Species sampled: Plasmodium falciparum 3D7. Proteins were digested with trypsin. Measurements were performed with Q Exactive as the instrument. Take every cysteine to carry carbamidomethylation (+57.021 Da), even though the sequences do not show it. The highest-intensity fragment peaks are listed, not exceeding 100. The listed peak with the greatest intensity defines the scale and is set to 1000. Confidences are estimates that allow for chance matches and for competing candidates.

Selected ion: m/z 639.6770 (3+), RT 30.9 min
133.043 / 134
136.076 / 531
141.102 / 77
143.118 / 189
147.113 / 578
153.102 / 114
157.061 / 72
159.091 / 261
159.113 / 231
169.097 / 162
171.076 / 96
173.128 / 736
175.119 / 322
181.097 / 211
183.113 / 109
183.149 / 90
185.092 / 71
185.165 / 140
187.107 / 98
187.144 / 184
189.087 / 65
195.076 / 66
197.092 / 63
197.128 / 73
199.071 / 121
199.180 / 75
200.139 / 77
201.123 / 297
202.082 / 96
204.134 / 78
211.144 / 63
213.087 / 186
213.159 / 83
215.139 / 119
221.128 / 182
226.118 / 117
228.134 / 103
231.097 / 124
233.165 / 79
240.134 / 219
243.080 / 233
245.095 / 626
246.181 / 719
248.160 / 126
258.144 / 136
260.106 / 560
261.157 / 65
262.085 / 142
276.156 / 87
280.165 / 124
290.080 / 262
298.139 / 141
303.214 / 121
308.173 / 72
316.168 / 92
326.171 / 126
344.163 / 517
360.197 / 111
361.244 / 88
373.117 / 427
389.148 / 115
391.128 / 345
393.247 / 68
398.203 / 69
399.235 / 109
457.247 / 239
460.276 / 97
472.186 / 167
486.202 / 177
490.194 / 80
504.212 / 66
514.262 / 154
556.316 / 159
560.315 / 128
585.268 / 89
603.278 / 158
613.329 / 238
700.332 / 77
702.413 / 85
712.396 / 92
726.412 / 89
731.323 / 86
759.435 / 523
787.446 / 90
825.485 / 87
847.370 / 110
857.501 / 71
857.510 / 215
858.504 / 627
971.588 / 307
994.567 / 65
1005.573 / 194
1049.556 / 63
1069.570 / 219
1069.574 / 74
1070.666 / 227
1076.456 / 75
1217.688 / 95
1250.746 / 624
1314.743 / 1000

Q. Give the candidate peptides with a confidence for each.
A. VCETIPM[Oxidation]VLVGNKVDVK, probability 0.99

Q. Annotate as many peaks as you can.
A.
| m/z | ion |
|---|---|
| 133.043 | immonium C(cam) |
| 147.113 | y1 |
| 246.181 | y2 |
| 260.106 | b2 |
| 344.163 | internal PM[Oxidation]V |
| 360.197 | internal M[Oxidation]VL |
| 373.117 | internal CET-H2O |
| 389.148 | b3 |
| 391.128 | internal CET |
| 399.235 | internal VGNK |
| 457.247 | internal IPM[Oxidation]V |
| 460.276 | y4 |
| 472.186 | b4-H2O |
| 490.194 | b4 |
| 504.212 | internal CETI |
| 556.316 | internal PM[Oxidation]VLV |
| 585.268 | b5-H2O |
| 603.278 | b5 |
| 700.332 | b6 |
| 702.413 | y6 |
| 759.435 | y7 |
| 847.370 | b7 |
| 858.504 | y8 |
| 971.588 | y9 |
| 1070.666 | y10 |
| 1217.688 | y11 |
| 1250.746 | y12-CH4SO |
| 1314.743 | y12 |

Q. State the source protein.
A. GTP-binding nuclear protein Ran (P38545), residues 110 to 126.

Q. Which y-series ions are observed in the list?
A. y1, y2, y4, y6, y7, y8, y9, y10, y11 and y12.

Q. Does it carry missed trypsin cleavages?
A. After K13; 1 in total.

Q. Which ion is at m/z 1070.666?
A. Identity of m/z 1070.666: y10 - the last 10 residues (VLVGNKVDVK), charge 1+.